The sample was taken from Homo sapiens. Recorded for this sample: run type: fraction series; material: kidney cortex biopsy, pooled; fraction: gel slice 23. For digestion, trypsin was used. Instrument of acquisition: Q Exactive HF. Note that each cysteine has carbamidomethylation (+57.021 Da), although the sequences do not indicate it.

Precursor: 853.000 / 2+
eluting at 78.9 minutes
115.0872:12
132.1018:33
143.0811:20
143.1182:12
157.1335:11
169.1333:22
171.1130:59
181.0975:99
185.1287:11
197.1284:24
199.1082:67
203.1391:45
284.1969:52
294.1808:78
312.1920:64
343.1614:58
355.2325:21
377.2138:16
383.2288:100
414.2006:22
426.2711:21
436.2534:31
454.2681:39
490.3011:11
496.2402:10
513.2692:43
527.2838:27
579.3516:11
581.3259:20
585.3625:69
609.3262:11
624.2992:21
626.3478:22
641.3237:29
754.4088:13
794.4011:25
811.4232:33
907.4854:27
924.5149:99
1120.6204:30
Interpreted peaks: 115.0872 int. AA-CO, 132.1018 y_1+, 143.0811 int. AA, 143.1182 a_2+, 169.1333 int. PV-CO, 171.1130 b_2+, 181.0975 int. PT-H2O, 185.1287 y_2-H2O+, 197.1284 int. PV, 199.1082 int. PT, 203.1391 y_2+, 284.1969 b_3+, 294.1808 int. PVP, 312.1920 int. PTI, 343.1614 int. IND, 383.2288 int. PTIA, 414.2006 int. NDIA, 454.2681 int. PTIAA, 496.2402 b_5-NH3+, 513.2692 b_5+, 579.3516 int. PVPTIA, 585.3625 y_6+, 609.3262 b_6-NH3+, 626.3478 b_6+, 794.4011 b_8-NH3+, 811.4232 b_8+, 907.4854 b_9-NH3+, 924.5149 b_9+
Leading candidate: AVINDIANLPVPTIAAI
Match confidence: almost certain, 99%
Modified residues: none | Formula: C78H133N19O23 | Calculated monoisotopic mass: 1703.9822 Da | Bonds covered: 9 of 16 | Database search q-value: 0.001 | Source protein: Methylglutaconyl-CoA hydratase, mitochondrial (AUH, Q13825) | Species: Homo sapiens | Specificity: one end was not made by the enzyme